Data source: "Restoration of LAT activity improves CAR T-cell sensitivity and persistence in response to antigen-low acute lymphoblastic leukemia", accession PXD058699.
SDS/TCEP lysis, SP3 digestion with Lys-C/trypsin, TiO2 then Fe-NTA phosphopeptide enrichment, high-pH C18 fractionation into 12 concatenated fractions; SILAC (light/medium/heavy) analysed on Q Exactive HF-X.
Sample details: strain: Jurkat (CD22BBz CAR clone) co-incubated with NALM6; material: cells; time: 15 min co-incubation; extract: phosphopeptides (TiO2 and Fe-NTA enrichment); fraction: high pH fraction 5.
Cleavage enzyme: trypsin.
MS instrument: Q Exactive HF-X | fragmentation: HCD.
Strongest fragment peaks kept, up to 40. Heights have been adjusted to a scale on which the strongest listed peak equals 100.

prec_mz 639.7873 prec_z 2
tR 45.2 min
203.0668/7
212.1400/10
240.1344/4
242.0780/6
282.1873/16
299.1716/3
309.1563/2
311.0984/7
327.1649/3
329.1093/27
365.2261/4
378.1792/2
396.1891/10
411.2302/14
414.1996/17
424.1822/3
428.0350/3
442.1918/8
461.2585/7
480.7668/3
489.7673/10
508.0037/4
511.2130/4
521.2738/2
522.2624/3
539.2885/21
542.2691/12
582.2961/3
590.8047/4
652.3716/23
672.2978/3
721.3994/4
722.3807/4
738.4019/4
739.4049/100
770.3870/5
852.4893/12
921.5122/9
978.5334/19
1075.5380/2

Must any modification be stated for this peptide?
Yes, modified as follows: phosphorylation on S4 and a heavy SILAC label on R11.

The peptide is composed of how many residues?
The peptide is 11 residues long.

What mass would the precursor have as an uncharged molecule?
That works out to 1277.560 Da: (m/z − 1.00728) × 2.

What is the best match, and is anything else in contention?
- DSGS(ph)ISLQETR(+6): secure

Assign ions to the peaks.
203.07 = b2 | 242.08 = b3-H2O | 282.19 = y2 | 329.11 = b4-H3PO4 | 411.23 = y3 | 442.19 = b5-H3PO4 | 461.26 = y8-H3PO4 2+ | 489.77 = y9-H3PO4 2+ | 521.27 = y4-H2O | 522.26 = y4-NH3 | 539.29 = y4 | 590.80 = precursor-H3PO4 2+ | 652.37 = y5 | 721.40 = y6-H2O | 722.38 = y6-NH3 | 739.40 = y6 | 852.49 = y7 | 921.51 = y8-H3PO4 | 978.53 = y9-H3PO4

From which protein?
STE20-like serine/threonine-protein kinase (SLK, Q9H2G2), residues 776 to 786.

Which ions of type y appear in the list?
y2, y3, y4, y5, y6 and y7.